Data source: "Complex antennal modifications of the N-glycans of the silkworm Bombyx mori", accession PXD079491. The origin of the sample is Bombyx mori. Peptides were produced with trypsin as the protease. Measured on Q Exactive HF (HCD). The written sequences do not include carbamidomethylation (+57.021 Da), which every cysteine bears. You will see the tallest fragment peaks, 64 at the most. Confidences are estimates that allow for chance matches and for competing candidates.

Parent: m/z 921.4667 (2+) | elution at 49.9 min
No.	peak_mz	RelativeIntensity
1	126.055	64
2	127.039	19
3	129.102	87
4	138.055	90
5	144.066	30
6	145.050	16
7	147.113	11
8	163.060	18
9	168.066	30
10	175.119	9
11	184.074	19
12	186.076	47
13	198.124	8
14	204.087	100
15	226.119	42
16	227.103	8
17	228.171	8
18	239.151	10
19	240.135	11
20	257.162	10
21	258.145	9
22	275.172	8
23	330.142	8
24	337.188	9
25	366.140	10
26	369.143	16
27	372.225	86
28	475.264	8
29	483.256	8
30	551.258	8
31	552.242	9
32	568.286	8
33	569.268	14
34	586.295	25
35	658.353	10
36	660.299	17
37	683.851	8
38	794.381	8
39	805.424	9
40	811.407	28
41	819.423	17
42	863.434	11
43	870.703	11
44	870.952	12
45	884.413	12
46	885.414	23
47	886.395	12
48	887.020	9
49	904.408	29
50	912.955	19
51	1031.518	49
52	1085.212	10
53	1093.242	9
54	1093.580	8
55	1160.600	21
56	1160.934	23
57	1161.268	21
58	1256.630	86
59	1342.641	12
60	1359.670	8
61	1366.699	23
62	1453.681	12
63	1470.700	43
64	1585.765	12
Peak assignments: y1 (147.113) | y2 (275.172) | y3 (372.225) | y6 (658.353) | y7 (805.424) | y9 (1031.518) | y11 (1256.630) | y14 (1585.765) | b2 (257.162) | b5 (586.295) | b7 (811.407) | b12 (1342.641) | b13 (1470.700) | y1-H2O (129.102) | y2-NH3 (258.145) | y4-NH3 (483.256) | b2-H2O (239.151) | b2-NH3 (240.135) | b5-H2O (568.286) | b5-NH3 (569.268) | b7-NH3 (794.381) | b13-NH3 (1453.681) | parent-NH3++ (912.955) | int. QNS (330.142) | int. PEFSAQ (660.299)
Plausible peptides:
1. KQNSQPQPEFSAQPQK [secure]
PTMs: none
Chemical formula: C79H124N24O27
Calculated mass: 1840.9068 Da
Precursor error: +6.6 ppm
Explained intensity: 42%
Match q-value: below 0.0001
Precursor neutral mass: 1840.919 Da
Order not shown by the fragments: K1-Q2, N3-Q5, P6-Q7, P8-E9, S11-A12